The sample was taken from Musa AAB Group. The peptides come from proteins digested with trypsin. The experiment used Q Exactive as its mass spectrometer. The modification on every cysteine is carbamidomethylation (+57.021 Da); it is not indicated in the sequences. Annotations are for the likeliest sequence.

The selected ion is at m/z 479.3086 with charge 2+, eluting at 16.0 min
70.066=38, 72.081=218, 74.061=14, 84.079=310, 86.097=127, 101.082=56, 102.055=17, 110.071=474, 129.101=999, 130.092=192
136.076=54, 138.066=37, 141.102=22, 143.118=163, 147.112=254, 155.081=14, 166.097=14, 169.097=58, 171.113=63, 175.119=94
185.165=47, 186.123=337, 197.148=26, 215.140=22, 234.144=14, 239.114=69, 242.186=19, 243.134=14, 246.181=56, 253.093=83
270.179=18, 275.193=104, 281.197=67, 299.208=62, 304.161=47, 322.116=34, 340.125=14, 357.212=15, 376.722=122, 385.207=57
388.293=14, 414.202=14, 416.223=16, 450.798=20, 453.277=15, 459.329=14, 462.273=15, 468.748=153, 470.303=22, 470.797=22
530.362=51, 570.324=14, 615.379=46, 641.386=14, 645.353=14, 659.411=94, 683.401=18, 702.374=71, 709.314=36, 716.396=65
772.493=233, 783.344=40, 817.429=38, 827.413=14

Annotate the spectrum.
y1 +K at 147.112; y3 +LK at 388.293; y4 +A at 459.329; y5 +A at 530.362; y6 +E at 659.411; y7 +L at 772.493; y8^2+ +K at 450.798; b2 +GK at 186.123; b3 +L at 299.208; b6 +EAA at 570.324; b7 +L at 683.401; y1-18 at 129.101; b2-17 at 169.097; b3-18 at 281.197; parent-18^2+ at 470.303; parent-17^2+ at 470.797; int(LEAA) at 385.207; L/I immonium at 86.097; E immonium at 102.055

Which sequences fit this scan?
  GKLEAALKK, 99%

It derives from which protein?
(wild Malaysian banana) hypothetical protein (GSMUA_325560.1, A0A8D7ASA4, Musa acuminata), residues 62 to 70; the same sequence is also encoded elsewhere (other genes: 2).

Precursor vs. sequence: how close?
The expected m/z is 479.3082, making the error +0.8 ppm.

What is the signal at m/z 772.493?
m/z 772.493, ion y7, the last 7 residues (LEAALKK), charge 1+.

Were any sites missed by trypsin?
Missed cleavage count: 2; located after K2 and K8.